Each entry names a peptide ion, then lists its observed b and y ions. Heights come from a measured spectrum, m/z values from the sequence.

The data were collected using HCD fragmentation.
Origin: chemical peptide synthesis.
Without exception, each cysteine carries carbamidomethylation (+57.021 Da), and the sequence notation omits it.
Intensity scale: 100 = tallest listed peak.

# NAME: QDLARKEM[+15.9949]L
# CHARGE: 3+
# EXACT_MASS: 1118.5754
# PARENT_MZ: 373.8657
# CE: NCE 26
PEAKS
'132.1019' '14' <y1>
'244.0928' '1' <b2>
'279.1373' '8' <y2>
'346.6916' '11' <y5(2+)>
'382.2102' '100' <y6(2+)>
'421.2299' '6' <b7(2+)>
'438.7522' '74' <y7(2+)>
'494.7477' '21' <b8(2+)>
'496.2657' '75' <y8(2+)>
'536.2748' '4' <y4>
'584.3151' '4' <b5>
'692.3760' '3' <y5>
'763.4131' '7' <y6>
$$$$

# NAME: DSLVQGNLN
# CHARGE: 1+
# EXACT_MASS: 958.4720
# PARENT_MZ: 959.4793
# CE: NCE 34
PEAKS
'133.0608' '7' <y1>
'203.0663' '13' <b2>
'246.1448' '18' <y2>
'316.1503' '100' <b3>
'360.1878' '3' <y3>
'415.2187' '48' <b4>
'417.2092' '5' <y4>
'543.2773' '7' <b5>
'545.2678' '16' <y5>
'600.2988' '13' <b6>
'644.3362' '3' <y6>
'714.3417' '3' <b7>
'827.4258' '11' <b8>
$$$$

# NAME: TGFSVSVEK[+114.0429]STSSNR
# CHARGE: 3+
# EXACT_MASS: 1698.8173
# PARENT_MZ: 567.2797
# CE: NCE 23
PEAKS
'159.0764' '37' <b2>
'175.1190' '11' <y1>
'306.1448' '23' <b3>
'376.1939' '7' <y3>
'393.1768' '9' <b4>
'447.2254' '18' <y7(2+)>
'463.2259' '28' <y4>
'492.2453' '8' <b5>
'511.7467' '14' <y8(2+)>
'561.2809' '64' <y9(2+)>
'564.2736' '18' <y5>
'604.7969' '70' <y10(2+)>
'651.3057' '38' <y6>
'654.3311' '37' <y11(2+)>
'697.8472' '100' <y12(2+)>
'771.3813' '99' <y13(2+)>
'799.8921' '33' <y14(2+)>
$$$$

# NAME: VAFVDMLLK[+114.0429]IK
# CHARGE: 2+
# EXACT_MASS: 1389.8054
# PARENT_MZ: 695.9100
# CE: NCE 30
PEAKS
'147.1128' '10' <y1>
'171.1128' '27' <b2>
'260.1969' '11' <y2>
'318.1812' '48' <b3>
'417.2496' '6' <b4>
'487.7888' '2' <y7(2+)>
'502.3347' '26' <y3>
'532.2766' '5' <b5>
'537.3230' '3' <y8(2+)>
'610.8572' '12' <y9(2+)>
'615.4188' '32' <y4>
'646.3758' '3' <y10(2+)>
'663.3171' '3' <b6>
'728.5029' '24' <y5>
'776.4011' '5' <b7>
'859.5434' '25' <y6>
'889.4852' '2' <b8>
'974.5703' '100' <y7>
'1073.6387' '47' <y8>
'1220.7072' '27' <y9>
'1291.7443' '5' <y10>
$$$$

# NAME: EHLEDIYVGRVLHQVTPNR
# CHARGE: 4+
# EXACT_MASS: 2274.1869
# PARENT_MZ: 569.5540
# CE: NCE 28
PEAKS
'175.1190' '7' <y1>
'244.1348' '7' <y4(2+)>
'267.1088' '37' <b2>
'357.6983' '15' <y6(2+)>
'380.1928' '15' <b3>
'386.2146' '33' <y3>
'426.2278' '4' <y7(2+)>
'487.2623' '56' <y4>
'509.2354' '4' <b4>
'513.6232' '11' <y13(3+)>
'521.2756' '15' <b13(3+)>
'551.3179' '33' <y14(3+)>
'563.9617' '44' <b14(3+)>
'586.3307' '44' <y5>
'589.6602' '11' <y15(3+)>
'596.9846' '7' <b15(3+)>
'624.2624' '11' <b5>
'630.6671' '7' <b16(3+)>
'632.6744' '37' <y16(3+)>
'638.8653' '30' <y11(2+)>
'656.3383' '15' <b11(2+)>
'670.3691' '100' <y17(3+)>
'688.3995' '44' <y12(2+)>
'712.8802' '15' <b12(2+)>
'714.3893' '19' <y6>
'737.3464' '11' <b6>
'769.9312' '33' <y13(2+)>
'781.4097' '22' <b13(2+)>
'883.9866' '15' <y15(2+)>
'900.4098' '4' <b7>
'948.5079' '4' <y16(2+)>
'1424.7533' '4' <b12>
$$$$

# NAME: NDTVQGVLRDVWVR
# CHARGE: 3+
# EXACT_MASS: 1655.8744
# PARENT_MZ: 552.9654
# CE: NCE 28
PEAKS
'175.1190' '3' <y1>
'230.0771' '24' <b2>
'331.1248' '6' <b3>
'415.7352' '3' <y6(2+)>
'460.2667' '3' <y3>
'472.2773' '9' <y7(2+)>
'521.8115' '3' <y8(2+)>
'550.3222' '47' <y9(2+)>
'559.3351' '5' <y4>
'614.3515' '82' <y10(2+)>
'663.8857' '65' <y11(2+)>
'674.3621' '2' <y5>
'714.4095' '100' <y12(2+)>
'771.9230' '28' <y13(2+)>
$$$$

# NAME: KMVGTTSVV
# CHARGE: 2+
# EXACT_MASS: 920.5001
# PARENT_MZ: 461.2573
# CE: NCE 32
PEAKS
'118.0863' '100' <y1>
'217.1547' '25' <y2>
'259.1438' '1' <b5(2+)>
'260.1427' '5' <b2>
'359.2112' '16' <b3>
'416.2326' '7' <b4>
'517.2803' '18' <b5>
'618.3279' '14' <b6>
'705.3600' '85' <b7>
'804.4284' '34' <b8>
$$$$

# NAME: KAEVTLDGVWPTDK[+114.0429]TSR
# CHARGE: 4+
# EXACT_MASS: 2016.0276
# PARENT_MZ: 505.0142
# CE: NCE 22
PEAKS
'200.1394' '1' <b2>
'262.1510' '1' <y2>
'265.1526' '4' <b5(2+)>
'303.1719' '2' <y4(2+)>
'306.8262' '1' <y7(3+)>
'329.1819' '5' <b3>
'360.6854' '1' <y5(2+)>
'363.1987' '4' <y3>
'368.8526' '4' <y8(3+)>
'379.2082' '3' <b7(2+)>
'401.8754' '1' <y9(3+)>
'407.7189' '3' <b8(2+)>
'411.2092' '1' <y6(2+)>
'428.2504' '16' <b4>
'459.2249' '4' <y11(3+)>
'459.7356' '62' <y7(2+)>
'496.9196' '4' <y12(3+)>
'529.2980' '44' <b5>
'550.2928' '3' <b10(2+)>
'552.7753' '100' <y8(2+)>
'602.3094' '5' <y9(2+)>
'605.3365' '3' <y4>
'630.3182' '11' <y16(3+)>
'630.8202' '17' <y10(2+)>
'642.3821' '17' <b6>
'649.3430' '1' <b12(2+)>
'688.3337' '33' <y11(2+)>
'720.3635' '3' <y5>
'744.8757' '6' <y12(2+)>
'757.4091' '5' <b7>
'814.4305' '15' <b8>
'821.4112' '4' <y6>
'913.4989' '9' <b9>
'918.4639' '30' <y7>
'1104.5432' '4' <y8>
$$$$

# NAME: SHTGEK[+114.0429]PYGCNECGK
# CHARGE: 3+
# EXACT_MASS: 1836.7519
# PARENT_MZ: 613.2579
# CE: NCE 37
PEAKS
'147.1128' '4' <y1>
'204.1343' '13' <y2>
'225.0982' '100' <b2>
'326.1459' '23' <b3>
'364.1649' '37' <y3>
'377.6776' '4' <b6(2+)>
'383.1674' '4' <b4>
'493.2075' '11' <y4>
'512.2100' '21' <b5>
'542.7130' '11' <y9(2+)>
'607.2504' '23' <y5>
'663.7819' '3' <y10(2+)>
'754.3478' '15' <b6>
'767.2811' '16' <y6>
'824.3026' '80' <y7>
'987.3659' '33' <y8>
'1084.4187' '64' <y9>
$$$$

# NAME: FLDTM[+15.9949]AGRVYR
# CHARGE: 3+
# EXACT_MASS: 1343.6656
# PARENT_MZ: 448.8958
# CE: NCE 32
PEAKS
'175.1190' '15' <y1>
'261.1598' '9' <b2>
'325.6903' '2' <y5(2+)>
'361.2088' '7' <y6(2+)>
'434.7265' '4' <y7(2+)>
'437.2507' '4' <y3>
'485.2504' '43' <y8(2+)>
'542.7639' '100' <y9(2+)>
'599.3058' '41' <y10(2+)>
$$$$

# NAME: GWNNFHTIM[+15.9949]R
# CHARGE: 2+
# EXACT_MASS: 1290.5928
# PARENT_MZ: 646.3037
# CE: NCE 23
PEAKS
'175.1190' '20' <y1>
'244.1080' '34' <b2>
'322.1544' '16' <y2>
'358.1510' '14' <b3>
'435.2384' '13' <y3>
'467.7318' '12' <y7(2+)>
'472.1939' '10' <b4>
'524.7533' '100' <y8(2+)>
'536.2861' '54' <y4>
'617.7929' '12' <y9(2+)>
'619.2623' '27' <b5>
'673.3450' '85' <y5>
'756.3212' '41' <b6>
'820.4134' '28' <y6>
'857.3689' '14' <b7>
'934.4564' '29' <y7>
'970.4530' '7' <b8>
'1048.4993' '31' <y8>
'1117.4884' '9' <b9>
$$$$

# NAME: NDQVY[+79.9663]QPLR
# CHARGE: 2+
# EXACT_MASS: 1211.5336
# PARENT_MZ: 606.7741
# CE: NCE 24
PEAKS
'175.1190' '9' <y1>
'230.0771' '16' <b2>
'358.1357' '42' <b3>
'385.2558' '33' <y3>
'428.2098' '3' <y6(2+)>
'457.2041' '20' <b4>
'492.2391' '23' <y7(2+)>
'513.3143' '20' <y4>
'549.7526' '8' <y8(2+)>
'700.2338' '6' <b5>
'756.3440' '100' <y5>
'828.2924' '4' <b6>
'855.4124' '54' <y6>
'983.4710' '7' <y7>
'1038.4292' '1' <b8>
'1098.4979' '1' <y8>
$$$$